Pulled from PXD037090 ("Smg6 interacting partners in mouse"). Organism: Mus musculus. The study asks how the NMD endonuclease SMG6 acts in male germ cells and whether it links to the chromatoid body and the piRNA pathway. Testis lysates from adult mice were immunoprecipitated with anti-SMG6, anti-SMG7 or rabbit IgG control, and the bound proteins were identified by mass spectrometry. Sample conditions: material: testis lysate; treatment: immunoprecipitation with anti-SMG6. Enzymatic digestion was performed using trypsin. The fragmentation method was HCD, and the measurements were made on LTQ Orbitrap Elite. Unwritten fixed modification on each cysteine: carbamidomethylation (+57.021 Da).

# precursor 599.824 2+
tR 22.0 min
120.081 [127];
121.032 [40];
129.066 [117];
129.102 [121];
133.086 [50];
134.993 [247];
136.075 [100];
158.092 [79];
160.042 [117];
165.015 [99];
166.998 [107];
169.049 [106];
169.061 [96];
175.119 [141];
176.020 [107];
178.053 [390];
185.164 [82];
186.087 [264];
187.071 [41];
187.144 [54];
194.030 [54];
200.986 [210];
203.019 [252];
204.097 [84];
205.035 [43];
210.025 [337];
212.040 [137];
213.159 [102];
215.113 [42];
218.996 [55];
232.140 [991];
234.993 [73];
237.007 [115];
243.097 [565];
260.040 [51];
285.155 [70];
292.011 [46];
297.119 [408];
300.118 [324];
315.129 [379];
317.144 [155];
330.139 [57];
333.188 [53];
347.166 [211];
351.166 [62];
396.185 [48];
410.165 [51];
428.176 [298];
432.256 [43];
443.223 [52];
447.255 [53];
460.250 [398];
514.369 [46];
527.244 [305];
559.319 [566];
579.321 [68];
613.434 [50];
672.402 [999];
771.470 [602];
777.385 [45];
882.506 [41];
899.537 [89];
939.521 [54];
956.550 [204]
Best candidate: [Acetyl]-AEGQVLVLDGR (high)
Modified residues: acetylation on the N-terminus
Cleavages seen: 9 of 10
Source protein: Large ribosomal subunit protein uL13 (Rpl13a, P19253)
Position in protein: 2-12
Matched peaks: y1-NH3 (158.092), internal-EG-H2O (169.061), y1 (175.119), internal-VL-CO (185.164), internal-GQ (186.087), internal-EG (187.071), internal-VL (213.159), y2-NH3 (215.113), y2 (232.140), b2 (243.097), internal-GQV (285.155), internal-EGQ-H2O (297.119), b3 (300.118), internal-EGQ (315.129), y3-NH3 (330.139), y3 (347.166), b4-H2O (410.165), b4 (428.176), y4-NH3 (443.223), y4 (460.250), b5 (527.244), y5 (559.319), y6 (672.402), y7 (771.470), y8-NH3 (882.506), y8 (899.537), y9-NH3 (939.521), y9 (956.550)